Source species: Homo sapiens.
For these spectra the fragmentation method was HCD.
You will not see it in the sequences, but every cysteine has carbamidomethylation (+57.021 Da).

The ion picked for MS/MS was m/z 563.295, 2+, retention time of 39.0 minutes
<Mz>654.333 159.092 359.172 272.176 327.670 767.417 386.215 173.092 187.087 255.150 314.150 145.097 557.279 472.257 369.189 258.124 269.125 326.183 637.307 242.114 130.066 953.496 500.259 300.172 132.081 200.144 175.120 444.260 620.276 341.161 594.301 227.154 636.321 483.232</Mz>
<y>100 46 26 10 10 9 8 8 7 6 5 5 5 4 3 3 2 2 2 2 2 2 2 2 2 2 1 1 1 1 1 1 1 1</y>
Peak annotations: y1 +R 175.120; y4 +PGG 386.215; y5 +N 500.259; y6 +G 557.279; y7 +P 654.333; y7^2+ 327.670; y8 +L 767.417; y9 +W 953.496; b2 +TA 173.092; b3 +W 359.172; b4 +L 472.257; y4-NH3 369.189; y5-NH3 483.232; y7-NH3 637.307; b3-H2O 341.161; a2 145.097; a4 444.260; internal AW 258.124; internal PGN 269.125; internal WL-CO 272.176; internal WL 300.172; immonium W 159.092
Likeliest peptide: TAWLPGNPGGR 0.99
Explained intensity: 88%
Bond coverage: 7 of 10
Protein match: Ataxin-1 (ATXN1, P54253)
Residues: 43-53
Order not shown by the fragments: T1-A2, P8-G10